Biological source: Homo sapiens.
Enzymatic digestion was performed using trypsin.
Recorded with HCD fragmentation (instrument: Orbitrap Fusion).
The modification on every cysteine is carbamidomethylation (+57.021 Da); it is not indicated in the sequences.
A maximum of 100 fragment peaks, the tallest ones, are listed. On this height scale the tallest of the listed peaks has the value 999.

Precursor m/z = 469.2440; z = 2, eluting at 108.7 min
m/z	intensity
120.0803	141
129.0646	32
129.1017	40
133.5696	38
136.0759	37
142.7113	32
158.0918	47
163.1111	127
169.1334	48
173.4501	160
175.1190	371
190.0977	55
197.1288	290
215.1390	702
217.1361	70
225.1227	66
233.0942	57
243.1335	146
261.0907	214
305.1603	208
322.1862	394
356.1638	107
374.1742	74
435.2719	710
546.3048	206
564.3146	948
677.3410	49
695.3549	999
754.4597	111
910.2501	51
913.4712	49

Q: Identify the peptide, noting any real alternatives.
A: ELMEIFR (0.99)

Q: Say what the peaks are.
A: [(120.0803, "F immonium"), (158.0918, "y1-NH3"), (175.1190, "y1"), (215.1390, "a2"), (225.1227, "b2-H2O"), (233.0942, "internal ME-CO"), (243.1335, "b2"), (261.0907, "internal ME"), (305.1603, "y2-NH3"), (322.1862, "y2"), (356.1638, "b3-H2O"), (374.1742, "b3"), (435.2719, "y3"), (546.3048, "y4-H2O"), (564.3146, "y4"), (677.3410, "y5-H2O"), (695.3549, "y5")]

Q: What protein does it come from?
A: Cleavage stimulation factor subunit 3 (CSTF3, Q12996), residues 638 to 644.

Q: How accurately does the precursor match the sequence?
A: The m/z calculates to 469.2442, so the error is -0.5 ppm.

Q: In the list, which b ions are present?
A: b2 and b3.

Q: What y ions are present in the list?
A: y1, y2, y3, y4 and y5.